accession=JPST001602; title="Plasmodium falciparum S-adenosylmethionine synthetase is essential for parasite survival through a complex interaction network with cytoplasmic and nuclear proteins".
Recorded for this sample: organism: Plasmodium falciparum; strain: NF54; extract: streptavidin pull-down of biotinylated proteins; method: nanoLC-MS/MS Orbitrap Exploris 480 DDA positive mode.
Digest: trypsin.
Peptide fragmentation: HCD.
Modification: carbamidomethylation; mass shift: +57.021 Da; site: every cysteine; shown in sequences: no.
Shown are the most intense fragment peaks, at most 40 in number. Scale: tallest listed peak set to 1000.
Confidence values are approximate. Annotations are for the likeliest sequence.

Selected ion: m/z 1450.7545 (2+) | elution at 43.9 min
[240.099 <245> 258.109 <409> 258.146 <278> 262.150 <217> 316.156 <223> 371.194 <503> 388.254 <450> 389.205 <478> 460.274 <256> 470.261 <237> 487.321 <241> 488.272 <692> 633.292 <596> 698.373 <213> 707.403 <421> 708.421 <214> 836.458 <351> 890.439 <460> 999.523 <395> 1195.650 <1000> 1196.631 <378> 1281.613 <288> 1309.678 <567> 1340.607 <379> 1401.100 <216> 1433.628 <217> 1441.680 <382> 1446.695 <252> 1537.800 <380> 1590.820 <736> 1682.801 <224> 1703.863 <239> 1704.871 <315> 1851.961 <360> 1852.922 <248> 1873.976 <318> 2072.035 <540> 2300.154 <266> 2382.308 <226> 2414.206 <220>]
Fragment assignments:
m/z 388.254: y3 +LQK
m/z 487.321: y4 +V
m/z 707.403: y6 +GY
m/z 836.458: y7 +E
m/z 999.523: y8 +Y
m/z 1195.650: y10 +PV
m/z 1309.678: y11 +N
m/z 1537.800: y13 +DI
m/z 1851.961: y16 +NSL
m/z 2072.035: y18 +GY
m/z 2300.154: y20 +DI
m/z 389.205: b4
m/z 488.272: b5 +V
m/z 2414.206: b22
m/z 258.146: y2-NH3
m/z 258.109: b3-H2O
m/z 371.194: b4-H2O
m/z 470.261: b5-H2O
m/z 698.373: b7-H2O
Putative peptide: STSLVIDIGYNSLDINPVYEGYVLQK
Confidence in the match: 0.99
Mods: none
Molecular formula: C132H206N30O43
Precursor mass error: +3.1 ppm
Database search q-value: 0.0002
Measured neutral mass: 2899.494 Da
Order not fixed by the main ion series: S1-L4, D7-I8, G9-Y10, N11-L13, D14-I15, P17-V18, G21-Y22, L24-K26